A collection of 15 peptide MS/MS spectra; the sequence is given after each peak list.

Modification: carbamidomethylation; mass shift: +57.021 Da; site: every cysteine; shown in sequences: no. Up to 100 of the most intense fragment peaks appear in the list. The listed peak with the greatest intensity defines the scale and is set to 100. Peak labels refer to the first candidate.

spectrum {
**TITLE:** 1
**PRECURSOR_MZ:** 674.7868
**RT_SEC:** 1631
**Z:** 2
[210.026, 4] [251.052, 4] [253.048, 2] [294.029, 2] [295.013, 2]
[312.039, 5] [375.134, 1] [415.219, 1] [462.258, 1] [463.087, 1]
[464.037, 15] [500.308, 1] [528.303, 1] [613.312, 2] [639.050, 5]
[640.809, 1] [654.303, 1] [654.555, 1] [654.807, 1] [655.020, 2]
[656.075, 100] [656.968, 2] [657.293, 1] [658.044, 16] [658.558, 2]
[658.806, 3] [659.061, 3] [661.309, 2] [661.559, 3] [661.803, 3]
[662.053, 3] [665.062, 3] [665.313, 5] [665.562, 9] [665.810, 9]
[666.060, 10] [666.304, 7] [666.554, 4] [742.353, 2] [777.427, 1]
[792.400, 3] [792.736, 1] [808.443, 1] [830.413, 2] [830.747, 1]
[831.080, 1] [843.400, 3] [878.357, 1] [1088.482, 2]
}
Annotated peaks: [(613.312, "y4"), (742.353, "y5 +E"), (843.400, "y6 +T"), (1088.482, "y8 +NM"), (375.134, "b3 +MEN")]
Top hit: MENMTEYQFR
How sure: probable
Elemental formula: C57H85N15O19S2 | Intensity explained: 3% | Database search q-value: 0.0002

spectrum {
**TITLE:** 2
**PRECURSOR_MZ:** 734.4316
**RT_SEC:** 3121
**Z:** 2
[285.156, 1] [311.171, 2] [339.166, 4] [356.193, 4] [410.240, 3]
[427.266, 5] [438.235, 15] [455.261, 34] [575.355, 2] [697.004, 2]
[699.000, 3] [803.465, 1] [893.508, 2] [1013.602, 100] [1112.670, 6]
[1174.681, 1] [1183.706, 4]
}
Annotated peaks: [(575.355, "y5"), (803.465, "y7 +DL"), (1013.602, "y9 +PL"), (1112.670, "y10 +V"), (1183.706, "y11 +A"), (285.156, "b3 +GNI"), (356.193, "b4 +A"), (455.261, "b5 +V"), (893.508, "b9"), (1174.681, "b12 +PAL"), (339.166, "b4-NH3"), (438.235, "b5-NH3"), (427.266, "a5")]
Top hit: GNIAVPLDLPALFK
How sure: probable
Elemental formula: C70H114N16O18 | Intensity explained: 95% | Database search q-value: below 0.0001

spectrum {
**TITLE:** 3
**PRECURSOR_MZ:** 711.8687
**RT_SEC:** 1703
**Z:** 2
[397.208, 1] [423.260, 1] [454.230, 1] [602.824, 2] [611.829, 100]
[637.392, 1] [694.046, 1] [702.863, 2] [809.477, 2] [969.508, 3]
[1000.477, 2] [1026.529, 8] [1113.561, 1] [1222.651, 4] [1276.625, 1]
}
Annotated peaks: [(423.260, "y3 +LYK"), (637.392, "y5 +TI"), (809.477, "y7 +TA"), (969.508, "y8 +C"), (1026.529, "y9 +G"), (1222.651, "y11 +PV"), (611.829, "y11++"), (397.208, "b4"), (454.230, "b5 +G"), (1000.477, "b10"), (1113.561, "b11 +L"), (1276.625, "b12 +Y"), (602.824, "y11-H2O++"), (702.863, "precursor-H2O++")]
Top hit: AEPVGCTATILYK
How sure: confident
Elemental formula: C63H103N15O20S | Intensity explained: 99% | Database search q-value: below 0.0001 | Source protein: Probable manganese-dependent inorganic pyrophosphatase (ppaC, P65752)

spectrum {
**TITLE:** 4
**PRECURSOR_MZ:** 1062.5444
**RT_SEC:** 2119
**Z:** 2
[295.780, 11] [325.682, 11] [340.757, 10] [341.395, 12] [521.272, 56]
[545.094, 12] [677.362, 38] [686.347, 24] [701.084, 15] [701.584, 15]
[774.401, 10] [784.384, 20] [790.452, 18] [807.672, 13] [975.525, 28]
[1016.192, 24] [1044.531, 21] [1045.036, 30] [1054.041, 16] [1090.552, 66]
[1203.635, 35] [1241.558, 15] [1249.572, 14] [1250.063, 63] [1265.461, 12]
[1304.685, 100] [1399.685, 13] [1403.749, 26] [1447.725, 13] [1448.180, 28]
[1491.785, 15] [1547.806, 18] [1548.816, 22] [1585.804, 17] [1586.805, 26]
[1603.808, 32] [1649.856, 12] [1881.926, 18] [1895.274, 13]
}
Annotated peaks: [(521.272, "y5"), (677.362, "y7 +GV"), (790.452, "y8 +L"), (975.525, "y10 +NA"), (1090.552, "y11 +D"), (1203.635, "y12 +L"), (1304.685, "y13 +T"), (1403.749, "y14 +V"), (1547.806, "y16 +GS"), (774.401, "y16++"), (1447.725, "b15"), (1603.808, "b17 +GV"), (1585.804, "b17-H2O"), (1548.816, "y16 isotope"), (1586.805, "b17-H2O isotope")]
Top hit: VSTTSTGSVTLDNALGVGGYPK
How sure: probable
Elemental formula: C91H150N24O34 | Intensity explained: 54% | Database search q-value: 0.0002

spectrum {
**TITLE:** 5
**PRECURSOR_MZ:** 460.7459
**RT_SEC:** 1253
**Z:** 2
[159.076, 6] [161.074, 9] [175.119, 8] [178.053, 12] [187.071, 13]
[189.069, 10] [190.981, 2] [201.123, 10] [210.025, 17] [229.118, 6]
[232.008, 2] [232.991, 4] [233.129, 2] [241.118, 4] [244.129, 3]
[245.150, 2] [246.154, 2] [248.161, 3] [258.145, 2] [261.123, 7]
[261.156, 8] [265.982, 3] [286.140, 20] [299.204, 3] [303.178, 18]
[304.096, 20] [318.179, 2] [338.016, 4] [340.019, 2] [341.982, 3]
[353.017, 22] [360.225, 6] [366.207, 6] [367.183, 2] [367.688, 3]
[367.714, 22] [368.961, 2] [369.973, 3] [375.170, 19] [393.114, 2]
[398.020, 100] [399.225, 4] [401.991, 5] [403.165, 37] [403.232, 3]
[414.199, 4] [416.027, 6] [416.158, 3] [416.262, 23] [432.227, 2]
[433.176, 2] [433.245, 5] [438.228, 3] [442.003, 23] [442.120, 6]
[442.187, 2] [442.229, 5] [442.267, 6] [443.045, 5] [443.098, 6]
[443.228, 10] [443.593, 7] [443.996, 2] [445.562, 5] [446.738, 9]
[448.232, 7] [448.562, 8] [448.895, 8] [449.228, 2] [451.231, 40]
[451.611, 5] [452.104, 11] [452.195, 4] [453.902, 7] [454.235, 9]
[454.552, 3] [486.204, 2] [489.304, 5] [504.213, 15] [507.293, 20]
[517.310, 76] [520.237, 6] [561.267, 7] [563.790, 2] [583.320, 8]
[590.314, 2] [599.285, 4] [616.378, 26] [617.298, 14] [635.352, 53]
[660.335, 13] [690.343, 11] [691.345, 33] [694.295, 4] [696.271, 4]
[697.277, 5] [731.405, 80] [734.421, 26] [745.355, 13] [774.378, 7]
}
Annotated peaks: [(261.156, "y2 +NK"), (360.225, "y3 +V"), (507.293, "y4 +F"), (635.352, "y5 +Q"), (318.179, "y5++"), (734.421, "y6 +V"), (367.714, "y6++"), (403.232, "y7++ +A"), (187.071, "b2 +DA"), (286.140, "b3 +V"), (414.199, "b4 +Q"), (561.267, "b5 +F"), (660.335, "b6 +V"), (774.378, "b7 +N"), (244.129, "y2-NH3"), (159.076, "a2"), (258.145, "a3")]
Top hit: DAVQFVNK
How sure: confident
Elemental formula: C41H65N11O13 | Intensity explained: 19% | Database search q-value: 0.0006

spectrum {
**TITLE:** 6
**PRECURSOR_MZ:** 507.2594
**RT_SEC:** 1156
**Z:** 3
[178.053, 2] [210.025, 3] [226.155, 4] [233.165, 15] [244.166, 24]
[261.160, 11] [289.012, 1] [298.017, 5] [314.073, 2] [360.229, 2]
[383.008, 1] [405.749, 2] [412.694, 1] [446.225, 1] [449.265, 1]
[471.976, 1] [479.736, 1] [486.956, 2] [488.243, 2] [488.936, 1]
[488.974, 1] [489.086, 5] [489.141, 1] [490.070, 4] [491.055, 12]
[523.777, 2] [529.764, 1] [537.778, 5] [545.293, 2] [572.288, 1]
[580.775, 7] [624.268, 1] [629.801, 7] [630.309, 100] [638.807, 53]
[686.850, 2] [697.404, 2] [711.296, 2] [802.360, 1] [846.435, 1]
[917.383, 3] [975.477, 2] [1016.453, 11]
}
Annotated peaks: [(244.166, "y2 +PK"), (446.225, "y4 +SD"), (545.293, "y5 +V"), (580.775, "y10++"), (630.309, "y11++ +V"), (686.850, "y12++ +I"), (261.160, "b2 +FI"), (360.229, "b3 +V"), (846.435, "b7"), (975.477, "b8 +E"), (488.243, "b8++"), (537.778, "b9++ +V"), (638.807, "b11++ +SD"), (226.155, "y2-H2O"), (572.288, "b10-H2O++"), (629.801, "b11-H2O++"), (233.165, "a2")]
Top hit: FIVDKENEVSDPK
How sure: confident
Elemental formula: C67H106N16O24 | Intensity explained: 77% | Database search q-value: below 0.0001 | Source protein: Cell division protein FtsA (ftsA, P63764)

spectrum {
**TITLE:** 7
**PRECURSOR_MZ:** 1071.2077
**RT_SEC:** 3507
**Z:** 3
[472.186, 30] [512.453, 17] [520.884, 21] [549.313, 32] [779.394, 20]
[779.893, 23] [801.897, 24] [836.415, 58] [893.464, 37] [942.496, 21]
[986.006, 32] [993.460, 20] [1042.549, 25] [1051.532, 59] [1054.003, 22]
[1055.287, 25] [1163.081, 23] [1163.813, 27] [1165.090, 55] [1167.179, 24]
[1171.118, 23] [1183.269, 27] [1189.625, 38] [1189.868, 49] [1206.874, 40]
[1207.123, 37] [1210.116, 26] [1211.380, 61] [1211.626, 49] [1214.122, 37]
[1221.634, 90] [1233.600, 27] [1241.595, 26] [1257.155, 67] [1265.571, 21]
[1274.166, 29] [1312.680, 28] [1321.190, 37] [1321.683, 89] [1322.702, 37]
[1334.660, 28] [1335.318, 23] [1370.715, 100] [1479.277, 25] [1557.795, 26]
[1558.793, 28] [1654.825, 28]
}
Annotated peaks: [(549.313, "y5"), (1233.600, "y11"), (1557.795, "y14 +PNI"), (779.394, "y14++"), (836.415, "y15++ +N"), (942.496, "y17++ +VI"), (986.006, "y18++ +S"), (1051.532, "y19++ +M"), (1165.090, "y21++ +NL"), (1221.634, "y22++ +L"), (1257.155, "y23++ +A"), (1321.190, "y24++ +Q"), (1370.715, "y25++ +V"), (472.186, "b4"), (1241.595, "b11"), (1654.825, "b15"), (779.893, "y14++ isotope"), (1321.683, "y24++ isotope"), (1558.793, "y14 isotope")]
Top hit: CPDVVQALNLMSVINPNITHSMIDGAVFR
How sure: probable
Elemental formula: C139H227N39O42S3 | Intensity explained: 50% | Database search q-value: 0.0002 | Source protein: Alkyl hydroperoxide reductase subunit F (ahpF, P66012)

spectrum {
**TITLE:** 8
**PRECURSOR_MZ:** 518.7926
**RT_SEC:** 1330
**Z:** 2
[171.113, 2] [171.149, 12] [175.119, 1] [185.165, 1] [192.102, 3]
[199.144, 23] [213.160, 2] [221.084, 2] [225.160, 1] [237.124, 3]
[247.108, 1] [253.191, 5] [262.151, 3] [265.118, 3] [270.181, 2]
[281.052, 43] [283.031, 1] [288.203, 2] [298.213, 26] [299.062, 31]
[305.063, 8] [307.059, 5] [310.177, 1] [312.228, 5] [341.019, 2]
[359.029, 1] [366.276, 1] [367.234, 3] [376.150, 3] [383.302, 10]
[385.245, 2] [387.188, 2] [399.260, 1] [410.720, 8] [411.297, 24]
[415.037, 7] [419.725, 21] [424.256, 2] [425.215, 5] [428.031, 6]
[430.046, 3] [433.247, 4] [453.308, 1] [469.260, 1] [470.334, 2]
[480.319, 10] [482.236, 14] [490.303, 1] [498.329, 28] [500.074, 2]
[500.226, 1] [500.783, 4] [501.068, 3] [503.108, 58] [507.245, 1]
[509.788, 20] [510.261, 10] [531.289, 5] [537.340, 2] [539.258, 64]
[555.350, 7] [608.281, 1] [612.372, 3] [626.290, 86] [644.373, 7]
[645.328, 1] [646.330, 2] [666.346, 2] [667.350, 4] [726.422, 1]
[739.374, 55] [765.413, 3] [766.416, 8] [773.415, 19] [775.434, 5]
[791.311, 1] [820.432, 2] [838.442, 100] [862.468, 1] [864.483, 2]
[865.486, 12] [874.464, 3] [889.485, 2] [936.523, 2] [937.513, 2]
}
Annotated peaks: [(175.119, "y1 +R"), (262.151, "y2 +S"), (425.215, "y3 +Y"), (482.236, "y4 +G"), (539.258, "y5 +G"), (626.290, "y6 +S"), (739.374, "y7 +L"), (838.442, "y8 +V"), (419.725, "y8++"), (937.513, "y9 +V"), (469.260, "y9++"), (199.144, "b2 +VV"), (298.213, "b3 +V"), (411.297, "b4 +L"), (498.329, "b5 +S"), (555.350, "b6 +G"), (612.372, "b7 +G"), (775.434, "b8 +Y"), (862.468, "b9 +S"), (608.281, "y6-H2O"), (820.432, "y8-H2O"), (410.720, "y8-H2O++"), (480.319, "b5-H2O"), (537.340, "b6-H2O"), (171.149, "a2"), (383.302, "a4"), (470.334, "a5"), (509.788, "precursor-H2O++"), (185.165, "VL-CO internal"), (213.160, "VL internal"), (312.228, "VVL internal"), (399.260, "VVLS internal")]
Top hit: VVVLSGGYSR
How sure: confident
Elemental formula: C46H77N13O14 | Intensity explained: 64% | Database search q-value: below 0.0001 | Source protein: Fructose-bisphosphate aldolase class 1 (fda, P67472)

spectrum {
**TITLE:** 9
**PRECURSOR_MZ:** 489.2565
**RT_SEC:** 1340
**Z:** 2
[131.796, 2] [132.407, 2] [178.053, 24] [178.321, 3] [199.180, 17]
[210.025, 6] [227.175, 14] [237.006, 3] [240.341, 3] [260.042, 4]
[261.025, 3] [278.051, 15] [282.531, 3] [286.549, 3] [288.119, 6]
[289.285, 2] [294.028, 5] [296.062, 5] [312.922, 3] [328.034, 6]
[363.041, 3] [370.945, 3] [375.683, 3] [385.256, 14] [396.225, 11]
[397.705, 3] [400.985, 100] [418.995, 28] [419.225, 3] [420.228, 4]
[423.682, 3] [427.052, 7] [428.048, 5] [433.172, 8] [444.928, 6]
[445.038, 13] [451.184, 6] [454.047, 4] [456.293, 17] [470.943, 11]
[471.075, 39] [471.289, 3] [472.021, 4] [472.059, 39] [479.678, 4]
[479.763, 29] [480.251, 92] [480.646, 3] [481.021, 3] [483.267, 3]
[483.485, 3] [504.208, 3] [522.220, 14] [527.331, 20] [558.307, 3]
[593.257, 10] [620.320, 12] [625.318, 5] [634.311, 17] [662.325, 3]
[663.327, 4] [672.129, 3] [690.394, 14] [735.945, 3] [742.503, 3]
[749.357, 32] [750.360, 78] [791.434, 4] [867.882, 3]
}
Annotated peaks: [(385.256, "y3 +PLR"), (456.293, "y4 +A"), (527.331, "y5 +A"), (690.394, "y6 +Y"), (791.434, "y7 +T"), (396.225, "y7++"), (288.119, "b3 +DAT"), (451.184, "b4 +Y"), (522.220, "b5 +A"), (593.257, "b6 +A"), (433.172, "b4-H2O"), (504.208, "b5-H2O"), (480.251, "precursor-H2O++")]
Top hit: DATYAAPLR
How sure: confident
Elemental formula: C43H68N12O14 | Intensity explained: 26% | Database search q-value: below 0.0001 | Source protein: DNA-directed RNA polymerase subunit beta (rpoB, Q932F8)

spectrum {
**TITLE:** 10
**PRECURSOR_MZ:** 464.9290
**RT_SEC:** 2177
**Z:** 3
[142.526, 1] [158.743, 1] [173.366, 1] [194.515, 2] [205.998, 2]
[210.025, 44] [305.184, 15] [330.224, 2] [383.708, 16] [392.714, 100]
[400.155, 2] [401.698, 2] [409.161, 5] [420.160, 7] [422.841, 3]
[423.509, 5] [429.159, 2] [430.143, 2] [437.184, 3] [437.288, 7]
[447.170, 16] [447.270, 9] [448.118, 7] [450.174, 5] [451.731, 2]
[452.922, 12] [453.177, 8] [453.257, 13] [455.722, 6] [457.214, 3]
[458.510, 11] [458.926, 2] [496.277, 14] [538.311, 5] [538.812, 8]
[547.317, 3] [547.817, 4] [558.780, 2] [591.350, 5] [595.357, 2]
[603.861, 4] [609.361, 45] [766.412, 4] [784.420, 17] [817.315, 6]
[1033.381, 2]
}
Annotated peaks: [(784.420, "y8"), (392.714, "y8++"), (547.317, "y11++ +PVI"), (603.861, "y12++ +L"), (496.277, "b5"), (609.361, "b6 +I"), (766.412, "y8-H2O"), (383.708, "y8-H2O++"), (538.311, "y11-H2O++"), (591.350, "b6-H2O"), (458.926, "precursor-H2O+++")]
Top hit: ADLPVIPGTDGPIK
How sure: probable
Elemental formula: C63H105N15O20 | Intensity explained: 49% | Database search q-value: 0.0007 | Source protein: Pyruvate carboxylase (pycA, A0A0H3JRU9)

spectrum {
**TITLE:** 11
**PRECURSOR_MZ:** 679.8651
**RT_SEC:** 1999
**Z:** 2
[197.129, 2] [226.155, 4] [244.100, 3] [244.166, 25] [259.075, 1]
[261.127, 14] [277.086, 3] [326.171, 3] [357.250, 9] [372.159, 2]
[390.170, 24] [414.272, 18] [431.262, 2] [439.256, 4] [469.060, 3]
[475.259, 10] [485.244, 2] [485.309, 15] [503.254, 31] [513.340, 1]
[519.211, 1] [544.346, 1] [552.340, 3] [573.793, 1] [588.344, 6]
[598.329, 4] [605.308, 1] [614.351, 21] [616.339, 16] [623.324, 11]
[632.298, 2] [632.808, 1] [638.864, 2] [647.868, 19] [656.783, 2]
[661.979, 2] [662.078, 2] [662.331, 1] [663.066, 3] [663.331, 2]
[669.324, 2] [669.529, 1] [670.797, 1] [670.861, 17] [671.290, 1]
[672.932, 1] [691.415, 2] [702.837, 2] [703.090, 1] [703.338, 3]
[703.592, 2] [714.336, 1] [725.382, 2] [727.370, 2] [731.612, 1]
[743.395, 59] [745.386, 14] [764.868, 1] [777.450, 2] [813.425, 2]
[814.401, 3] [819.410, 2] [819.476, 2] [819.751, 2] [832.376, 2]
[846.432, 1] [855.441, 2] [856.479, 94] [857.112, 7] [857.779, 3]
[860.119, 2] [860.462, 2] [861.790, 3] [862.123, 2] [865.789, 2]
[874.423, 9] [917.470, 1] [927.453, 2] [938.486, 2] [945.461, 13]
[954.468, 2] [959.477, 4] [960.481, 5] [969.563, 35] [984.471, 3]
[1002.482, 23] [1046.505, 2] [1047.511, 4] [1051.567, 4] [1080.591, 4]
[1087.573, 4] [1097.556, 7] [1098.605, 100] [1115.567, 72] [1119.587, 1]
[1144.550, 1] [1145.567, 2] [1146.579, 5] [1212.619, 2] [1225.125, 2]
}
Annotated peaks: [(244.166, "y2 +PK"), (357.250, "y3 +L"), (414.272, "y4 +G"), (485.309, "y5 +A"), (614.351, "y6 +E"), (743.395, "y7 +E"), (856.479, "y8 +L"), (969.563, "y9 +I"), (1098.605, "y10 +E"), (623.324, "y11++ +M[Oxidation]"), (261.127, "b2 +LM[Oxidation]"), (390.170, "b3 +E"), (503.254, "b4 +I"), (616.339, "b5 +L"), (745.386, "b6 +E"), (874.423, "b7 +E"), (945.461, "b8 +A"), (1002.482, "b9 +G"), (1115.567, "b10 +L"), (1212.619, "b11 +P"), (226.155, "y2-H2O"), (725.382, "y7-H2O"), (1080.591, "y10-H2O"), (197.129, "b2-CH4SO"), (326.171, "b3-CH4SO"), (372.159, "b3-H2O"), (439.256, "b4-CH4SO"), (485.244, "b4-H2O"), (552.340, "b5-CH4SO"), (598.329, "b5-H2O"), (727.370, "b6-H2O"), (927.453, "b8-H2O"), (938.486, "b9-CH4SO"), (984.471, "b9-H2O"), (1051.567, "b10-CH4SO"), (1097.556, "b10-H2O"), (475.259, "a4"), (588.344, "a5"), (846.432, "a7"), (917.470, "a8"), (1087.573, "a10"), (647.868, "precursor-CH4SO++"), (670.861, "precursor-H2O++"), (259.075, "M[Oxidation]E-H2O internal"), (277.086, "M[Oxidation]E internal")]
Top hit: LM[Oxidation]EILEEAGLPK
How sure: confident
Elemental formula: C60H103N13O20S | Intensity explained: 86% | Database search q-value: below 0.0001 | Source protein: 1-pyrroline-5-carboxylate dehydrogenase (rocA, P63939)

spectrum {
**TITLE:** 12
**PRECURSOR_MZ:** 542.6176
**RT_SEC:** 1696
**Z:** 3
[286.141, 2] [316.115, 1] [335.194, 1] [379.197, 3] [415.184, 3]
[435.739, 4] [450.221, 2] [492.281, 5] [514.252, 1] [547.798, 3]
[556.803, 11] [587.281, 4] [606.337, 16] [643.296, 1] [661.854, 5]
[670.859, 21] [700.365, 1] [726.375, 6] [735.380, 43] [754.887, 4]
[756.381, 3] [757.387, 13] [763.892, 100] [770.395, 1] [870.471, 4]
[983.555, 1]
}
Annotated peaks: [(335.194, "y3 +TSK"), (450.221, "y4 +D"), (587.281, "y5 +H"), (700.365, "y6 +L"), (757.387, "y7 +G"), (379.197, "y7++"), (870.471, "y8 +I"), (435.739, "y8++"), (983.555, "y9 +I"), (492.281, "y9++"), (556.803, "y10++ +E"), (606.337, "y11++ +V"), (670.859, "y12++ +E"), (735.380, "y13++ +E"), (763.892, "y14++ +G"), (286.141, "b3 +VGE"), (415.184, "b4 +E"), (514.252, "b5 +V"), (643.296, "b6 +E"), (756.381, "b7 +I"), (547.798, "y10-H2O++"), (661.854, "y12-H2O++"), (726.375, "y13-H2O++"), (754.887, "y14-H2O++"), (316.115, "GEE internal")]
Top hit: VGEEVEIIGLHDTSK
How sure: confident
Elemental formula: C70H116N18O26 | Intensity explained: 100% | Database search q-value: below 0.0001 | Source protein: Elongation factor Tu (tuf, P64028)

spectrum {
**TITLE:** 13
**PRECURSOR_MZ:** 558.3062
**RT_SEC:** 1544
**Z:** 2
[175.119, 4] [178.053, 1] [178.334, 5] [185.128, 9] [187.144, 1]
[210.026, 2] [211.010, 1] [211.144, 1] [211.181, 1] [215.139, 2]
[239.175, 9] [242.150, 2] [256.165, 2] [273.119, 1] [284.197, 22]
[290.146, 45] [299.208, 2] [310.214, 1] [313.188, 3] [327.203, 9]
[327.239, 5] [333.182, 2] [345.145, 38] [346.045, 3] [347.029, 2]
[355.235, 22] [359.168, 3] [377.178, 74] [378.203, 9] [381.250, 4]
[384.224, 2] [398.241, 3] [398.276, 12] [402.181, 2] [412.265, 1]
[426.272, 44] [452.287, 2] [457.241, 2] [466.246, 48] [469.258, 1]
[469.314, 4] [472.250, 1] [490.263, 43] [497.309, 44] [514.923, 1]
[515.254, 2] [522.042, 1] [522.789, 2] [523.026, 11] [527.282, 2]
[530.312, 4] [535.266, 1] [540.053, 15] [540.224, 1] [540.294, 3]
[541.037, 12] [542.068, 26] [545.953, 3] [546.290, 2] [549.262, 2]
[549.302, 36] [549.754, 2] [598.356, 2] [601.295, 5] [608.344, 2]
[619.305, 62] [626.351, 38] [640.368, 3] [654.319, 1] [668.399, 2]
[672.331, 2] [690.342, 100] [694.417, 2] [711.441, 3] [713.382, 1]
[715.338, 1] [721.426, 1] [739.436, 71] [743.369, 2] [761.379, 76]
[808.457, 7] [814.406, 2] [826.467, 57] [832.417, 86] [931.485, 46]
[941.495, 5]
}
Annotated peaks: [(175.119, "y1 +R"), (290.146, "y2 +D"), (377.178, "y3 +S"), (490.263, "y4 +L"), (619.305, "y5 +E"), (690.342, "y6 +A"), (761.379, "y7 +A"), (832.417, "y8 +A"), (931.485, "y9 +V"), (466.246, "y9++"), (522.789, "y10++ +L"), (185.128, "b2 +AL"), (284.197, "b3 +V"), (355.235, "b4 +A"), (426.272, "b5 +A"), (497.309, "b6 +A"), (626.351, "b7 +E"), (739.436, "b8 +L"), (826.467, "b9 +S"), (941.495, "b10 +D"), (273.119, "y2-NH3"), (359.168, "y3-H2O"), (472.250, "y4-H2O"), (601.295, "y5-H2O"), (672.331, "y6-H2O"), (743.369, "y7-H2O"), (814.406, "y8-H2O"), (457.241, "y9-H2O++"), (608.344, "b7-H2O"), (721.426, "b8-H2O"), (808.457, "b9-H2O"), (327.239, "a4"), (398.276, "a5"), (469.314, "a6"), (598.356, "a7"), (711.441, "a8"), (549.302, "precursor-H2O++"), (242.150, "VAA internal"), (313.188, "VAAA internal")]
Top hit: ALVAAAELSDR
How sure: confident
Elemental formula: C47H82N14O17 | Intensity explained: 83% | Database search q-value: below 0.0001 | Source protein: Chaperone protein ClpB (clpB, Q99VB5)

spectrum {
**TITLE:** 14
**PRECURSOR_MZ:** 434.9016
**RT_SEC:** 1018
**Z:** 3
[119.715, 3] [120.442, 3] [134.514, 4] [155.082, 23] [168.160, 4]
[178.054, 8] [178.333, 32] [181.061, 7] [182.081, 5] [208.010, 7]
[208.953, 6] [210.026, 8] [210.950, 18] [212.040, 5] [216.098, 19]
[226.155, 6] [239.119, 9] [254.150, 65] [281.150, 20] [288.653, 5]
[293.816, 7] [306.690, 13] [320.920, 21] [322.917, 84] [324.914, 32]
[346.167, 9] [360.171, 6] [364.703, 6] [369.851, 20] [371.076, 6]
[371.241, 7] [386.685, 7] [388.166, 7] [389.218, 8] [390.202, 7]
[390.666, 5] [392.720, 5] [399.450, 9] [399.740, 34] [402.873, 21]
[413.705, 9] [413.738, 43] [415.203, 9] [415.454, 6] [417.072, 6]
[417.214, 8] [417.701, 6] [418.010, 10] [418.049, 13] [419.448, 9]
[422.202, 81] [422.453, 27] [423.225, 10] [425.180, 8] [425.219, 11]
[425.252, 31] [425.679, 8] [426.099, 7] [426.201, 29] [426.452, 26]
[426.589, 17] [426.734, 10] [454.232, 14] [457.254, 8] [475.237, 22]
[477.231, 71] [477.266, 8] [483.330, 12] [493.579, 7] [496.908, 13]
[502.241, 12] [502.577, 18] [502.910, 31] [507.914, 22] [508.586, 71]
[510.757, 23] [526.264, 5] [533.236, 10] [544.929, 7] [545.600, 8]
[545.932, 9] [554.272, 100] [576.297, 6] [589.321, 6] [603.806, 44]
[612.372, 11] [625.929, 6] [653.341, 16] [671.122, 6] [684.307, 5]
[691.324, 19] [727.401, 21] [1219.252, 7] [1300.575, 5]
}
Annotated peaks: [(390.202, "y3 +ENK"), (477.231, "y4 +S"), (239.119, "y4++"), (576.297, "y5 +V"), (288.653, "y5++"), (691.324, "y6 +D"), (346.167, "y6++"), (483.330, "b4"), (612.372, "b5 +E"), (306.690, "b5++"), (727.401, "b6 +D"), (413.738, "b7++ +V"), (457.254, "b8++ +S")]
Top hit: KLQLEDVSENK
How sure: probable
Elemental formula: C55H95N15O21 | Intensity explained: 15% | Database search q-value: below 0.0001

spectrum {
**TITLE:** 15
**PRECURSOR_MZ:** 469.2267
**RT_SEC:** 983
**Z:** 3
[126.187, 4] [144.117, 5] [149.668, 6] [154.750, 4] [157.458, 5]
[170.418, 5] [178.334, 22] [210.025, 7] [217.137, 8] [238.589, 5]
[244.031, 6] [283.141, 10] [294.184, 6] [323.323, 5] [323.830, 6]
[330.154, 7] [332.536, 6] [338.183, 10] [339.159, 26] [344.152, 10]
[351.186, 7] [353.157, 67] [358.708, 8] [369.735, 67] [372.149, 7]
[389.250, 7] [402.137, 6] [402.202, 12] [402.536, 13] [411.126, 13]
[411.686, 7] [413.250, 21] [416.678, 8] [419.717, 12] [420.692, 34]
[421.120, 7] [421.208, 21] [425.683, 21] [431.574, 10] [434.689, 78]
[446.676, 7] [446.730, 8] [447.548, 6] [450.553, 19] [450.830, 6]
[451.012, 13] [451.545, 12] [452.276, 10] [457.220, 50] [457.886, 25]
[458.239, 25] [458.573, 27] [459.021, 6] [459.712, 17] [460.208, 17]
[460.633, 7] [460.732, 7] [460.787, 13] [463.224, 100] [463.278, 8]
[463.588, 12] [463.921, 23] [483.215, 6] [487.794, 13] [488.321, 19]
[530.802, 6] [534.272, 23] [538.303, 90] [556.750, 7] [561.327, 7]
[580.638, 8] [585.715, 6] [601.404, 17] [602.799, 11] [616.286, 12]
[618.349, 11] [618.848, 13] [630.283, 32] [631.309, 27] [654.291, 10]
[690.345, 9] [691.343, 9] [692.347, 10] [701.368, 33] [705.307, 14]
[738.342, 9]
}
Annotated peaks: [(294.184, "y2 +FK"), (538.303, "y4 +PF"), (701.368, "y5 +Y"), (351.186, "y5++"), (419.717, "y6++ +H"), (534.272, "y9++ +GTA"), (602.799, "y10++ +H"), (402.202, "y10+++"), (631.309, "y11++ +G"), (421.208, "y11+++"), (705.307, "b8"), (353.157, "b8++"), (434.689, "b9++ +Y"), (483.215, "b10++ +P"), (556.750, "b11++ +F"), (630.283, "b12++ +F"), (344.152, "b8-H2O++"), (425.683, "b9-H2O++"), (463.224, "precursor-H2O+++"), (402.536, "y10+++ isotope")]
Top hit: GSGHGTAHYPFFK
How sure: confident
Elemental formula: C66H88N18O17 | Intensity explained: 42% | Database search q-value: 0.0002

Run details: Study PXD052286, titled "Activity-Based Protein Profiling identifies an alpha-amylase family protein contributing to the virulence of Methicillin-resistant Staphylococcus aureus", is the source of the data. The sample was sourced from Staphylococcus aureus. Activity-based protein profiling was used to find active retaining glycosidases in methicillin-resistant Staphylococcus aureus as possible drug targets. Live USA300 JE2 cells were labelled with a cocktail of three biotinylated glycosidase probes or with DMSO vehicle, in three biological replicates, and the probe-bound proteins were enriched on streptavidin and identified by LC-MS/MS. Candidate enzymes were then tested by CRISPRi silencing for growth, biofilm formation and virulence. Live cells labelled with biotinylated probes (2 µM) or DMSO, lysed in RIPA, streptavidin enrichment, on-bead trypsin digestion, C18 cleanup; nanoLC C18 60 min gradient, Orbitrap Exploris 480 DDA Top20; Proteome Discoverer 2.5. Sample conditions: strain: USA300 JE2; material: cells; medium: tryptic soy agar with 100 mM MgCl2; time: 24 h growth; extract: streptavidin enrichment of probe-labelled proteins. Digestion of the proteins employed trypsin. Peptide fragmentation: CID.